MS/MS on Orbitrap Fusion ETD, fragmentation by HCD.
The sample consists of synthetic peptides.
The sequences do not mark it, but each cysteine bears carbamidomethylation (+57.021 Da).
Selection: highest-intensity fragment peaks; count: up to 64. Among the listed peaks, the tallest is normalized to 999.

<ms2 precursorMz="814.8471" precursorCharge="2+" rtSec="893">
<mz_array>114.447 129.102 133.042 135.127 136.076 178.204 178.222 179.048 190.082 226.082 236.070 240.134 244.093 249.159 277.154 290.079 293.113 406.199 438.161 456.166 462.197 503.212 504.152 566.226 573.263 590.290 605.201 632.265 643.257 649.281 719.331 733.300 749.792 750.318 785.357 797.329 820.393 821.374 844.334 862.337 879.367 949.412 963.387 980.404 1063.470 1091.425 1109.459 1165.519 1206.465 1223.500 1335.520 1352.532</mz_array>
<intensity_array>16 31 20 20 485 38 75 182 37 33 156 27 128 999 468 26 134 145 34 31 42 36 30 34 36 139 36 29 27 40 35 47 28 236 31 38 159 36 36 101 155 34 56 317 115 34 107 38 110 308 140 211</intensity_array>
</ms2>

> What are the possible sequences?
1. LYECNETEKTGNNG [99%]

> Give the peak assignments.
y2 (190.082) | y5 (462.197) | y6 (590.290) | y7 (719.331) | y8 (820.393) | y9 (949.412) | y10 (1063.470) | y11 (1223.500) | y12 (1352.532) | b2 (277.154) | b3 (406.199) | b4 (566.226) | y6-NH3 (573.263) | y11-NH3 (1206.465) | y12-NH3 (1335.520) | y13-NH3++ (749.792) | a2 (249.159) | internal NE-H2O (226.082) | internal NE (244.093) | internal EC (290.079) | internal YE (293.113) | immonium C(cam) (133.042) | immonium Y (136.076)

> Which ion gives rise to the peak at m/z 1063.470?
The peak at m/z 1063.470 belongs to y10, i.e. the last 10 residues (NETEKTGNNG), charge 1+.

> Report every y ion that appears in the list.
y2, y5, y6, y7, y8, y9, y10, y11 and y12.